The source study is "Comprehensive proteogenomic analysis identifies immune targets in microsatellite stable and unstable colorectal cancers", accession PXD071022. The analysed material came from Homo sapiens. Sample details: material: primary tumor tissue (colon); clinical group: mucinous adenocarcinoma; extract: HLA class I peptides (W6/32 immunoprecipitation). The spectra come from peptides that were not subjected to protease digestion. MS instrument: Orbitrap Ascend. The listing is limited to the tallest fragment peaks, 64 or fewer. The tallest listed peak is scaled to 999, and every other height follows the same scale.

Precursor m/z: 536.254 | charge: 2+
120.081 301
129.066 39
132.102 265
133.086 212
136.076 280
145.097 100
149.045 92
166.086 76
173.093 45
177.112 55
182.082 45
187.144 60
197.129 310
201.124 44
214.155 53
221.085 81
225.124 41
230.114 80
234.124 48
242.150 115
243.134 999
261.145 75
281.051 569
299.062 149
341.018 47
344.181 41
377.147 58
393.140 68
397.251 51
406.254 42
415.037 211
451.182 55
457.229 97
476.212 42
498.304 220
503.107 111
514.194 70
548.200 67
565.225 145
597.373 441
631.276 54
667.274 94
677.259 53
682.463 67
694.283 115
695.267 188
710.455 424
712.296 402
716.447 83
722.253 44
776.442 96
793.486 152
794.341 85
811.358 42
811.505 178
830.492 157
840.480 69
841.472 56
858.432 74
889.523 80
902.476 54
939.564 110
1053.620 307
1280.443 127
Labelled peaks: {"120.081": "F immonium", "132.102": "y_1+", "136.076": "Y immonium", "145.097": "a_2+", "173.093": "b_2+", "243.134": "y_2-H2O+", "261.145": "y_2+", "377.147": "internal DNF", "393.140": "internal YDN", "451.182": "b_4+", "476.212": "internal DNFV", "548.200": "b_5-NH3+", "565.225": "b_5+", "694.283": "b_6-H2O+", "695.267": "b_6-NH3+", "712.296": "b_6+", "794.341": "b_7-NH3+", "811.358": "b_7+"}
Proposed peptide: TAYDNFVEL - 0.99
Mods: none
Matched intensity: 37%
Cleavages seen: 6 of 8
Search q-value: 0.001
Protein match: Programmed cell death 6-interacting protein (PDCD6IP, Q8WUM4)
Measured neutral mass: 1070.493 Da